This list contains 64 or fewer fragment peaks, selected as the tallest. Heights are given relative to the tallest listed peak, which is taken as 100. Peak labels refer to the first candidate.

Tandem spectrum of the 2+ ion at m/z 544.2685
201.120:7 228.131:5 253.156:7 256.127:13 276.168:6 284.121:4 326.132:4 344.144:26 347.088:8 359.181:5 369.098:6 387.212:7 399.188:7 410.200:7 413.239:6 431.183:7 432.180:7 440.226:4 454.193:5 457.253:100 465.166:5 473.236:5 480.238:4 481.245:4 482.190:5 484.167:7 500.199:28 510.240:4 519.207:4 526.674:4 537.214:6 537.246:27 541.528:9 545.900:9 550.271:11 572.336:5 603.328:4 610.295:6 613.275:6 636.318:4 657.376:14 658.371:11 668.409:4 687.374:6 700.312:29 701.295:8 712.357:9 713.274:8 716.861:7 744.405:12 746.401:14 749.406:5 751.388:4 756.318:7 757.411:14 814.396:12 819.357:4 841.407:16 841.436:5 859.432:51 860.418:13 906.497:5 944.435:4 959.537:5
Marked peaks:
y4: 457.253
y6: 657.376
y7: 744.405
y8: 859.432
b3: 344.144
b4: 431.183
y4-NH3: 440.226
y8-H2O: 841.407
b3-H2O: 326.132
b5-H2O: 500.199
b6-H2O: 613.275
a2: 201.120
Shortlist: {"DLDSSLPNAR": "90%"}
Modifications: none | Bond coverage: 4 of 9 | Source protein: Starch-binding associating with outer membrane (SAMN05444388_101539, A0A1M5GS20) | Organism: Flavobacterium johnsoniae

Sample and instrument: Source species: Flavobacterium johnsoniae. Sample conditions: medium: CYE medium. The peptides come from proteins digested with trypsin. Measured on timsTOF Pro.